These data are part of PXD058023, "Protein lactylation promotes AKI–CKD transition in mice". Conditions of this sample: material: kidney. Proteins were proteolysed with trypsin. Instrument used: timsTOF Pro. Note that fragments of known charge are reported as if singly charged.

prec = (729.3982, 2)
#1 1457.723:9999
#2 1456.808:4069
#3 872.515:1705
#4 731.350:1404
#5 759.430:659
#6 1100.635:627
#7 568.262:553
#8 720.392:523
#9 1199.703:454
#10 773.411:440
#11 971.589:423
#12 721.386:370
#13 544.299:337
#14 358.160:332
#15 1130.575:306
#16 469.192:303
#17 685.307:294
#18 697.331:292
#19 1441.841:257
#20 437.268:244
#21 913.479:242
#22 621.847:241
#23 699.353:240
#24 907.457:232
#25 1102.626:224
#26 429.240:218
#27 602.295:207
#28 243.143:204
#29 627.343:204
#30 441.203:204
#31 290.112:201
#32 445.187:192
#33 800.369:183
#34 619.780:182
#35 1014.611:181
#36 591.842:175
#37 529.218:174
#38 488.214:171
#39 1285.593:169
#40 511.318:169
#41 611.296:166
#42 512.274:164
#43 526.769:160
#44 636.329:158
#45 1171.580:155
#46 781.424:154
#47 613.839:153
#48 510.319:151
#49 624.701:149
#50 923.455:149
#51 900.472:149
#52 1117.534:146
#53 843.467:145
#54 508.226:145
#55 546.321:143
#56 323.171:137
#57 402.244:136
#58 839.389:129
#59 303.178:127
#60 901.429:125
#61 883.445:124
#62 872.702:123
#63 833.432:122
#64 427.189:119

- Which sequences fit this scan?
  EEVEVLK[hydroxyisobutyryl]EQIR, probability 0.90

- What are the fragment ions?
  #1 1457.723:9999 none
#2 1456.808:4069 none
#3 872.515:1705 y6
#4 731.350:1404 none
#5 759.430:659 y5
#6 1100.635:627 y8
#7 568.262:553 b5-H2O
#8 720.392:523 precursor-H2O++
#9 1199.703:454 y9
#10 773.411:440 none
#11 971.589:423 y7
#12 721.386:370 none
#13 544.299:337 none
#14 358.160:332 b3
#15 1130.575:306 none
#16 469.192:303 b4-H2O
#17 685.307:294 none
#18 697.331:292 none
#19 1441.841:257 none
#20 437.268:244 none
#21 913.479:242 b7
#22 621.847:241 none
#23 699.353:240 b6
#24 907.457:232 none
#25 1102.626:224 none
#26 429.240:218 none
#27 602.295:207 none
#28 243.143:204 none
#29 627.343:204 none
#30 441.203:204 none
#31 290.112:201 none
#32 445.187:192 none
#33 800.369:183 none
#34 619.780:182 none
#35 1014.611:181 none
#36 591.842:175 y9-NH3++
#37 529.218:174 none
#38 488.214:171 none
#39 1285.593:169 none
#40 511.318:169 none
#41 611.296:166 none
#42 512.274:164 none
#43 526.769:160 none
#44 636.329:158 none
#45 1171.580:155 none
#46 781.424:154 none
#47 613.839:153 none
#48 510.319:151 none
#49 624.701:149 none
#50 923.455:149 none
#51 900.472:149 none
#52 1117.534:146 none
#53 843.467:145 none
#54 508.226:145 none
#55 546.321:143 none
#56 323.171:137 none
#57 402.244:136 none
#58 839.389:129 none
#59 303.178:127 none
#60 901.429:125 none
#61 883.445:124 none
#62 872.702:123 none
#63 833.432:122 none
#64 427.189:119 none

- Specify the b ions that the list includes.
  b3, b6 and b7.